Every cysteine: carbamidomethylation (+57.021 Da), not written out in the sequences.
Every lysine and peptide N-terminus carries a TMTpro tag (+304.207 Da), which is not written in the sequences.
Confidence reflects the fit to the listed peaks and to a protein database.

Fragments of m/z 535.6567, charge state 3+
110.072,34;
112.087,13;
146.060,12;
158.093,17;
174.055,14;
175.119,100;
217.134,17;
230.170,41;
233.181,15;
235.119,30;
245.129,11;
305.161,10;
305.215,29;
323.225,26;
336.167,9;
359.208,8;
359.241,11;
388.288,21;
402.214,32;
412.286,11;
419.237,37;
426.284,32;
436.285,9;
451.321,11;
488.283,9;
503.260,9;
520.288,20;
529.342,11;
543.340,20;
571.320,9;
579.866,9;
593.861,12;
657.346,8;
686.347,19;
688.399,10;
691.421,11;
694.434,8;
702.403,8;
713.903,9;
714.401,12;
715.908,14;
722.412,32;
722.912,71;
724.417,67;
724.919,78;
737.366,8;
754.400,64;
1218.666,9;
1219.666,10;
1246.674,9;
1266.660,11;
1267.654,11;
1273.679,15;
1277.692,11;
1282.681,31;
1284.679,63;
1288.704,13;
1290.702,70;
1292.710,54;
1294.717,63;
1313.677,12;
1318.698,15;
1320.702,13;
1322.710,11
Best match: NKPHTPFR, probability 0.98
Mods: only the fixed ones | Calculated monoisotopic mass: 1603.9444 Da | Matched intensity: 30% | Backbone bonds with an ion: 5 of 7 | Stretches of unproven order: N1-K2, P6-F7
Fragment matches: y1 175.119, y6 754.400, y3 419.237, imm(H) 110.072, y3-NH3 402.214, b2++ 426.284, whole tag 305.215, b4++ 543.340, y4 520.288, y1-NH3 158.093, imm(R-NH3) 112.087, b5++ 593.861, y2-NH3 305.161, y4-NH3 503.260, internal PHT 336.167, y5 657.346

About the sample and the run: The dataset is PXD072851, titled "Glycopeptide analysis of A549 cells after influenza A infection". The sample: organism: Homo sapiens; influenza A virus; strain: A549; material: cells; fraction: F13. The peptides result from digestion with trypsin. The fragmentation method was HCD.